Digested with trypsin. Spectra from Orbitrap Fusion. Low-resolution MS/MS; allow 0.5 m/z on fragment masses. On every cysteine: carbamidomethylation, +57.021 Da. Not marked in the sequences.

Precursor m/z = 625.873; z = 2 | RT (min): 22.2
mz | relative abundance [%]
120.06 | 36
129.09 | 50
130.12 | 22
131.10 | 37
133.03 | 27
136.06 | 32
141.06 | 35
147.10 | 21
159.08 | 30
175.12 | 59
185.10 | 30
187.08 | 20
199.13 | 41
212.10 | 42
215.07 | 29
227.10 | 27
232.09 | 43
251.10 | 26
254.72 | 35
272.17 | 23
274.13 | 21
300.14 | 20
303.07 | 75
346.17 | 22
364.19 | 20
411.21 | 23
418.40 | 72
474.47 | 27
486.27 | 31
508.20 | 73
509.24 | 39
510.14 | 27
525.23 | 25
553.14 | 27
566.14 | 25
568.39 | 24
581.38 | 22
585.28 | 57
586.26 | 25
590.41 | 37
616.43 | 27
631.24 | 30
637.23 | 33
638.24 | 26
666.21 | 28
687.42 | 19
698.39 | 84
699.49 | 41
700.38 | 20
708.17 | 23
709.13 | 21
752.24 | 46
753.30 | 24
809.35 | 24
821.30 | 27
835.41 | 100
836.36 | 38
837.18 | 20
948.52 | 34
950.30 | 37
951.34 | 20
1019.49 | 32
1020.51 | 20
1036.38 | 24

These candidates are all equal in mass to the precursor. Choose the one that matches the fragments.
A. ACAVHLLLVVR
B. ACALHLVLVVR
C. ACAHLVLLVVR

B, peptide ACALHLVLVVR. Looking at matched b and y ions, we get 11 for A, 16 for B and 13 for C.

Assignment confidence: 99%
Assignments: [(835.41, "y_7"), (698.39, "y_6"), (303.07, "b_3"), (418.40, "y_7^2"), (175.12, "y_1"), (585.28, "y_5"), (232.09, "b_2"), (699.49, "y_6+i"), (836.36, "y_7+i"), (590.41, "y_10^2"), (948.52, "y_8"), (1019.49, "y_9"), (486.27, "y_4"), (666.21, "b_6"), (553.14, "b_5"), (586.26, "y_5+i"), (274.13, "y_2"), (1020.51, "y_9+i")]